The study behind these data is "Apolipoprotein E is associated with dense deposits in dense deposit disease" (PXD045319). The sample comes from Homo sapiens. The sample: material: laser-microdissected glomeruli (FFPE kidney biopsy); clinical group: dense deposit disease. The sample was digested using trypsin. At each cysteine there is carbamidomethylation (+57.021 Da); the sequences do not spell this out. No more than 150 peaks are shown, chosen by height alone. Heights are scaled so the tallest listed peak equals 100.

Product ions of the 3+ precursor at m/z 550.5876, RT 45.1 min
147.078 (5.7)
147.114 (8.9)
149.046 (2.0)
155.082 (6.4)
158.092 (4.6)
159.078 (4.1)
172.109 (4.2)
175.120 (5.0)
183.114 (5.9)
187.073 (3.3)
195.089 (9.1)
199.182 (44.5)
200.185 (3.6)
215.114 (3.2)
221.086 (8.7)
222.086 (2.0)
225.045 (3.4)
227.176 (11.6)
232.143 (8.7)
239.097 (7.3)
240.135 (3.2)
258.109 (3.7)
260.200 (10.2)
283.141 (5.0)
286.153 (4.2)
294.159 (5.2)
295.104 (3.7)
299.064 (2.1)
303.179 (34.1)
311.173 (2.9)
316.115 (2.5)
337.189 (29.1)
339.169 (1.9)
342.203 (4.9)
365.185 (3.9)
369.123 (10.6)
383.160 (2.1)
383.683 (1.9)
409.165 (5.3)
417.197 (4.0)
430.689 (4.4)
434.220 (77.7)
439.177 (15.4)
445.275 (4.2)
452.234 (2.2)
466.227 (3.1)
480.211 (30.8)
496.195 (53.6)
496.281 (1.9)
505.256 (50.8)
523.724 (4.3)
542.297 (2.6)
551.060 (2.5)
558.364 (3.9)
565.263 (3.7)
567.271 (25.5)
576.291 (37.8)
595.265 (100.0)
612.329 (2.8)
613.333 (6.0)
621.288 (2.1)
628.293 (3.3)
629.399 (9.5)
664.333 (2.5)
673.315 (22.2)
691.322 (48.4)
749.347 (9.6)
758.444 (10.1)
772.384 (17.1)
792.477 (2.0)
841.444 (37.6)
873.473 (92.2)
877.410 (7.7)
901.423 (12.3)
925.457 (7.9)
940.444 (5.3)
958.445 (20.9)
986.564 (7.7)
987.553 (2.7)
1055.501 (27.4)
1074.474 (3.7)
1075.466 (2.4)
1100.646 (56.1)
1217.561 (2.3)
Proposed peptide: DWHGVPGQ[-17.0265]VDAAMAGR
Reliability: 0.75
Other possibilities: something else (prob. 0.25)
Measured neutral mass: 1648.741 Da
Identified fragments:
ion	m/z
b5+	595.265
y4+	434.220
b4+	496.195
y5+	505.256
y7+	691.322
y6+	576.291
y3+	303.179
internal-PGQ[-17.0265]VD	480.211
y11+	1055.501
a5+	567.271
y7-H2O+	673.315
y10+	958.445
y8-H2O+	772.384
b3+	439.177
y9+	901.423
b7+	749.347
internal-HG	195.089
y2+	232.143
internal-PG	155.082
y10-H2O+	940.444
internal-HGV	294.159
y1+	175.120
y1-NH3+	158.092
b8++	430.689
y3-NH3+	286.153
internal-DA-CO	159.078
y4-NH3+	417.197
internal-VPGQ[-17.0265]	365.185
b10+	1074.474
internal-DAA	258.109
internal-DA	187.073
y2-NH3+	215.114
internal-GVPG	311.173
internal-GQ[-17.0265]VD	383.160